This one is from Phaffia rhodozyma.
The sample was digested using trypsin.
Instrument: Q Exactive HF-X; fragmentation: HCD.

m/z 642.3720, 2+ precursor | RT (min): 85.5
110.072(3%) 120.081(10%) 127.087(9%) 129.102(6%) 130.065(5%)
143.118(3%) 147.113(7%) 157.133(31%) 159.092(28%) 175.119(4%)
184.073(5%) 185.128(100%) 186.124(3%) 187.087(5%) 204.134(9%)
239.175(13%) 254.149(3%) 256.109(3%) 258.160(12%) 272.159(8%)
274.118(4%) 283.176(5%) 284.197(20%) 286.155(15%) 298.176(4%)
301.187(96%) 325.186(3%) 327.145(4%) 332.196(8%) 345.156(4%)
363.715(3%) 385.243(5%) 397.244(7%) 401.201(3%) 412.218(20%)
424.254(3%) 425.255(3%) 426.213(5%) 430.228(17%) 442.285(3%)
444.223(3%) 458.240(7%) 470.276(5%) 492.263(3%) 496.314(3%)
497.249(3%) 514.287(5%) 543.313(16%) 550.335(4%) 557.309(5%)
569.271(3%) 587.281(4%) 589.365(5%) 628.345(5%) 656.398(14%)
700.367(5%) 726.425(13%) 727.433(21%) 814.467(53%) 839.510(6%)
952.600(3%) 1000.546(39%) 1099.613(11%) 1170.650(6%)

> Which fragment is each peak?
147.113 = y1 +K; 204.134 = y2 +G; 301.187 = y3 +P; 430.228 = y4 +E; 543.313 = y5 +I; 656.398 = y6 +I; 727.433 = y7 +A; 814.467 = y8 +S; 1000.546 = y9 +W; 1099.613 = y10 +V; 1170.650 = y11 +A; 185.128 = b2 +IA; 284.197 = b3 +V; 470.276 = b4 +W; 557.309 = b5 +S; 628.345 = b6 +A; 129.102 = y1-H2O; 186.124 = y2-H2O; 283.176 = y3-H2O; 412.218 = y4-H2O; 492.263 = y9-NH3++; 157.133 = a2; 254.149 = SAI-H2O internal; 256.109 = WS-H2O internal; 258.160 = VW-CO internal; 272.159 = SAI internal; 274.118 = WS internal; 286.155 = VW internal; 327.145 = WSA-H2O internal; 345.156 = WSA internal; 385.243 = SAII internal; 444.223 = AVWS internal; 458.240 = WSAI internal; 159.092 = immonium W

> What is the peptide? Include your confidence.
IAVWSAIIEPGK, 99%
Probable second peptide in the scan: ALFLLHTISLR (2+, m/z 642.40): 175.119 = y1; 332.196 = b3; 589.365 = y5; 726.425 = y6; 839.510 = y7